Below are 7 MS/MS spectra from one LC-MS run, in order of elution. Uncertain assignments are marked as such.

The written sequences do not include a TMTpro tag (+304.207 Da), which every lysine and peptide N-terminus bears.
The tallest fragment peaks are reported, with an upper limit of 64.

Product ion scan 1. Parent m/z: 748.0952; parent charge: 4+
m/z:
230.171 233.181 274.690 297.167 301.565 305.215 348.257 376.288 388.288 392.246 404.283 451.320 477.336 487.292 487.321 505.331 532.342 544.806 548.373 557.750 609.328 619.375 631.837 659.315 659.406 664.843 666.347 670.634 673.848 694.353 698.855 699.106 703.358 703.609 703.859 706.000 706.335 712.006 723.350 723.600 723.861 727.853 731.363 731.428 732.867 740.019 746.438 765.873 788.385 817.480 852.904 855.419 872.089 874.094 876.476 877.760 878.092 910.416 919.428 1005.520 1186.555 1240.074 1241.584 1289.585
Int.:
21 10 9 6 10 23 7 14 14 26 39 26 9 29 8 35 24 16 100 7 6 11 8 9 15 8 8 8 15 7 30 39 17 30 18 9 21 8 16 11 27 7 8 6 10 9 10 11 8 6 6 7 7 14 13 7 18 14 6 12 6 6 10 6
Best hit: VQSQEETRS[Phospho]DEEDRAS[Phospho]EPK as its M+1 isotope (prob. 90%); VQSQEET[Phospho]RSDEEDRAS[Phospho]EPK as its M+1 isotope (prob. 5%)
Calculated mass: 2987.3408 Da
Neutral mass: 2988.352 Da (M+1 peak)
Interpreted peaks (best match): y2++ = 274.690; intact tag = 305.215; a1 = 376.288; b1 = 404.283; y1 = 451.320; y6-H3PO4++ = 487.292; b2 = 532.342; y7-H3PO4++ = 544.806; y2 = 548.373; y8-H3PO4++ = 609.328; b3 = 619.375; b8++ = 631.837; y3-H2O = 659.406; b9-H3PO4++ = 666.347; y9-H3PO4++ = 673.848; b9-H2O++ = 706.335; p-H3PO4++++ = 723.350; p-H3PO4++++ isotope = 723.600; b10-H3PO4++ = 723.861; y10-H3PO4++ = 731.363; y4-H3PO4 = 746.438; b11-H3PO4++ = 788.385; y5-H3PO4 = 817.480; b12-H3PO4++ = 852.904; b5 = 876.476; b13-H3PO4++ = 910.416; b6 = 1005.520

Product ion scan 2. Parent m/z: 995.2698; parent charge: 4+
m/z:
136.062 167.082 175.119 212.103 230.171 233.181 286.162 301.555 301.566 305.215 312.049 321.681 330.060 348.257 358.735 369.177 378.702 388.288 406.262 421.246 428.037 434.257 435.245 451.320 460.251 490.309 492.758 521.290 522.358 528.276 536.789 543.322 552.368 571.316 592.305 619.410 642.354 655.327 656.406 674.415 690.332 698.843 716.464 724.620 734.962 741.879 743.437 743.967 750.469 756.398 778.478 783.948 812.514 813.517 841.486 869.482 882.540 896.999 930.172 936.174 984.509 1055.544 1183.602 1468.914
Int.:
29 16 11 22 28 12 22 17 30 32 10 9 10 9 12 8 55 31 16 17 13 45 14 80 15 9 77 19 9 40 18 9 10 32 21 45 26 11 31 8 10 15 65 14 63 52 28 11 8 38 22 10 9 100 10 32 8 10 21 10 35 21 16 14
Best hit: EHANIDAQSGSQAPNPSTTISPGKS[Phospho]PPPAK as its M+1 isotope (prob. 99%)
Calculated mass: 3976.0513 Da
Neutral mass: 3977.050 Da (M+1 peak)
Interpreted peaks: int(PN) = 212.103; b2++ = 286.162; intact tag = 305.215; b3++ = 321.681; y4++ = 358.735; b4++ = 378.702; a1 = 406.262; b1 = 434.257; b5++ = 435.245; y1 = 451.320; b6++ = 492.758; y2 = 522.358; b7++ = 528.276; a2 = 543.322; b2 = 571.316; b8++ = 592.305; y3 = 619.410; b3 = 642.354; b10-H2O++ = 655.327; int(SPGK) = 674.415; b11-H2O++ = 698.843; y4 = 716.464; y9-H3PO4++ = 734.962; b4 = 756.398; y10-H3PO4++ = 778.478; y9++ = 783.948; y5 = 813.517; a5 = 841.486; b5 = 869.482; y6-H3PO4 = 882.540; b6 = 984.509; b7 = 1055.544; b8 = 1183.602; y9-H3PO4 = 1468.914

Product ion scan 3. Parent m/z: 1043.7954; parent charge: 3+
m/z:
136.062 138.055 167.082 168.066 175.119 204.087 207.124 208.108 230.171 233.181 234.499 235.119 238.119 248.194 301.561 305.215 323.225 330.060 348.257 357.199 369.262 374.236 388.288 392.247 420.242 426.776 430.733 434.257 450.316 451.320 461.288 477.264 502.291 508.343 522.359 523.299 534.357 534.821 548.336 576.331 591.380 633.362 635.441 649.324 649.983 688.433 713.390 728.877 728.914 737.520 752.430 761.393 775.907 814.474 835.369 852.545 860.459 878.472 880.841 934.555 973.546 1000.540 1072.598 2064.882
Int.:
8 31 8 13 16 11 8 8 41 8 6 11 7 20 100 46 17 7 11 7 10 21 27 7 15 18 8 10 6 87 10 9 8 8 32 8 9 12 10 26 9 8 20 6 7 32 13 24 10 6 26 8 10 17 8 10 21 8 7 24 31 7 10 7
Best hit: KDS[Phospho]FSQES[Phospho]S[Phospho]PSS[Phospho]PSDLAK (prob. 30%); KDS[Phospho]FSQESS[Phospho]PS[Phospho]S[Phospho]PSDLAK (prob. 30%); KDS[Phospho]FS[Phospho]QESS[Phospho]PSS[Phospho]PSDLAK (prob. 15%); KDS[Phospho]FSQES[Phospho]SPS[Phospho]S[Phospho]PSDLAK (prob. 10%)
Neutral mass: 3128.364 Da
Interpreted peaks (best match): intact tag = 305.215; b1++ = 369.262; b2++ = 426.776; y1 = 451.320; b3-H3PO4++ = 461.288; y7-H3PO4++ = 502.291; y2 = 522.359; b4-H3PO4++ = 534.821; y3 = 635.441; b1 = 737.520; b2 = 852.545; y6 = 934.555

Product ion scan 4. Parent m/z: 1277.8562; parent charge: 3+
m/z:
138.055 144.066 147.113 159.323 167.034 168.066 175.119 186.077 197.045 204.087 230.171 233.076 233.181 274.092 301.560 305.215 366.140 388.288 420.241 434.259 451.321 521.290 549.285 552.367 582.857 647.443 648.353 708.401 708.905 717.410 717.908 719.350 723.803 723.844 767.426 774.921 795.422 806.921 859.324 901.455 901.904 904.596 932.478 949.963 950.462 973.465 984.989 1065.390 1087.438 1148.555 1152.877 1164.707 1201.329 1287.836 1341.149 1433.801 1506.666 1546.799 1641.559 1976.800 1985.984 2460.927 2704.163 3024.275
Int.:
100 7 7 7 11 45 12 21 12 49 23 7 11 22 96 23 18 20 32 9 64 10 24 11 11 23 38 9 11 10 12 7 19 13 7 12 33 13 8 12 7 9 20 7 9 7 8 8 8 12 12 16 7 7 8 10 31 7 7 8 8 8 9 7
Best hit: DEVFHTDQDDPS[Phospho]S[Phospho]S[Phospho]DDEGM[Oxidation]PYTRPVK (prob. 85%)
Calculated mass: 3830.5594 Da
Neutral mass: 3830.547 Da
Interpreted peaks: intact tag = 305.215; b1 = 420.241; y1 = 451.321; a2 = 521.290; b2 = 549.285; y7++ = 582.857; y3 = 647.443; b3 = 648.353; a4 = 767.426; y11-CH4SO++ = 774.921; b4 = 795.422; y11++ = 806.921; y5 = 904.596; b5 = 932.478; b7 = 1148.555; y7 = 1164.707; y10-CH4SO = 1433.801; b10 = 1506.666

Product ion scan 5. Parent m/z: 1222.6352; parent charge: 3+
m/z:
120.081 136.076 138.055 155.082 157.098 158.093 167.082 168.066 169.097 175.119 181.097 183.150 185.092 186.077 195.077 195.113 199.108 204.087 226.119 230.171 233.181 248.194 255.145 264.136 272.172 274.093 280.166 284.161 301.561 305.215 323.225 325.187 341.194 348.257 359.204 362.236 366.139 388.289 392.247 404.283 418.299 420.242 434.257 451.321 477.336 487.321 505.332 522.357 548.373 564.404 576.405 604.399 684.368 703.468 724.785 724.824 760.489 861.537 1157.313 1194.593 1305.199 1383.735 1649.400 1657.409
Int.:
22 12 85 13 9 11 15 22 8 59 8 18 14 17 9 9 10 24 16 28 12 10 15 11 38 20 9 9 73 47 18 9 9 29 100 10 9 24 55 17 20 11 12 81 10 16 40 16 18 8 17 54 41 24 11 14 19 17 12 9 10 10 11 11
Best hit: SLVVGTPS[Phospho]PTLSRPLSPLSVPTAGNS[Phospho]PLDSPR as its M+2 isotope (prob. 30%); SLVVGTPS[Phospho]PTLSRPLS[Phospho]PLSVPTAGNSPLDSPR as its M+2 isotope (prob. 15%); SLVVGTPSPTLSRPLS[Phospho]PLSVPTAGNS[Phospho]PLDSPR as its M+2 isotope (prob. 5%); SLVVGTPS[Phospho]PTLSRPLSPLS[Phospho]VPTAGNSPLDSPR as its M+2 isotope (prob. 5%)
Neutral mass: 3664.884 Da (M+2 peak)
Interpreted peaks (best match): y1-NH3 = 158.093; y1 = 175.119; y2-NH3 = 255.145; y2 = 272.172; int(SVP) = 284.161; intact tag = 305.215; y3-H2O = 341.194; y3 = 359.204; b1 = 392.247; a2 = 477.336; b2-H2O = 487.321; b2 = 505.332; a3 = 576.405; b3 = 604.399; y6 = 684.368; b4 = 703.468; b5 = 760.489; b6 = 861.537

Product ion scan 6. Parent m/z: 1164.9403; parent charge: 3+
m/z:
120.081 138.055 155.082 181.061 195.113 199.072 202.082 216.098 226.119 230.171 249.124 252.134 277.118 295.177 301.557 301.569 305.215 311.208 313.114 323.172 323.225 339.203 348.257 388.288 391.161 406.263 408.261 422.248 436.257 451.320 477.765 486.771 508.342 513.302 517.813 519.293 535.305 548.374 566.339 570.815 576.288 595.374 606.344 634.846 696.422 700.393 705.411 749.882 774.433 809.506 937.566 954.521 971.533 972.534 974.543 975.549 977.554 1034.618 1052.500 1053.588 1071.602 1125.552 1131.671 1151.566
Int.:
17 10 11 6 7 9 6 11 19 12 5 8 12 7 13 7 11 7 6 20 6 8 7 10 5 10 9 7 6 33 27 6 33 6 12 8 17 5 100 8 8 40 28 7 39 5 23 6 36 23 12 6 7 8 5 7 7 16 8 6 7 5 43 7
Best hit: TEAVS[Phospho]PTVSQLSAVFENSEPPGALTSGK as its M+1 isotope (prob. 95%)
Calculated mass: 3490.7730 Da
Neutral mass: 3491.799 Da (M+1 peak)
Interpreted peaks: F immonium = 120.081; int(PG) = 155.082; int(PP) = 195.113; int(NS) = 202.082; int(SQ) = 216.098; int(PGA) = 226.119; int(FE-CO) = 249.124; int(PPG) = 252.134; int(FE) = 277.118; intact tag = 305.215; int(PPGA) = 323.172; int(PGAL) = 339.203; int(FEN) = 391.161; b1 = 406.263; int(PPGAL) = 436.257; y1 = 451.320; y2 = 508.342; y8++ = 517.813; b2 = 535.305; y9++ = 566.339; y3 = 595.374; b3 = 606.344; y4 = 696.422; b4 = 705.411; b5-H3PO4 = 774.433; y5 = 809.506; y7 = 937.566; b7-H3PO4 = 972.534; y8 = 1034.618; b7-H2O = 1052.500; b8-H3PO4 = 1071.602; y9 = 1131.671; b8-H2O = 1151.566

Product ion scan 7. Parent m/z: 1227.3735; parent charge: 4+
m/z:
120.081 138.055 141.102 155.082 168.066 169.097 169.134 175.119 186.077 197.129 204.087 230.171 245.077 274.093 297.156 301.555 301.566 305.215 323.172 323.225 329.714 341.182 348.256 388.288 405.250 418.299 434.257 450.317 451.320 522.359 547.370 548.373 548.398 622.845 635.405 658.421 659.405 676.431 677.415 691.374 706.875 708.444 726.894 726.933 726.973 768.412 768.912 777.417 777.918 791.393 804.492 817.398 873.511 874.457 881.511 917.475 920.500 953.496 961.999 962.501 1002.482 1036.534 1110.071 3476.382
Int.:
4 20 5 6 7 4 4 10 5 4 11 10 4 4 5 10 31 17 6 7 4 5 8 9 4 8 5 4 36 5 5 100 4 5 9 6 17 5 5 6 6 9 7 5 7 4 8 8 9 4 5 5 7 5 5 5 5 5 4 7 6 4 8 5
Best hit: LRTES[Phospho]IEEHATPNSAPAQWPGVSSLINLLSSAQDEDQPK as its M+2 isotope (prob. 80%); LRTES[Phospho]IEEHATPNSAPAQWPGVSSLIN[Deamidated]LLSSAQDEDQPK as its M+1 isotope (prob. 5%)
Neutral mass: 4905.465 Da (M+2 peak)
Interpreted peaks (best match): int(AP-CO) = 141.102; int(PG) = 155.082; int(AP) = 169.097; int(DE) = 245.077; int(PAQ) = 297.156; intact tag = 305.215; b3-NH3++ = 329.714; int(PGVS) = 341.182; b1 = 418.299; y1 = 451.320; y2 = 548.373; b8-H3PO4++ = 622.845; b3-NH3 = 658.421; y3-NH3 = 659.405; y3 = 676.431; b9-H3PO4++ = 691.374; b10-H3PO4++ = 726.894; b11-H3PO4++ = 777.417; b11-H3PO4++ isotope = 777.918; b4 = 804.492; b11-H2O++ = 817.398; b5-H3PO4 = 873.511; y5 = 920.500; b15-H3PO4++ = 961.999; b15-H3PO4++ isotope = 962.501; b15-NH3++ = 1002.482; b18-H3PO4++ = 1110.071

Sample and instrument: The analysed material came from Mus musculus. Digested with trypsin. Mass spectrometer Q Exactive HF, fragmentation HCD.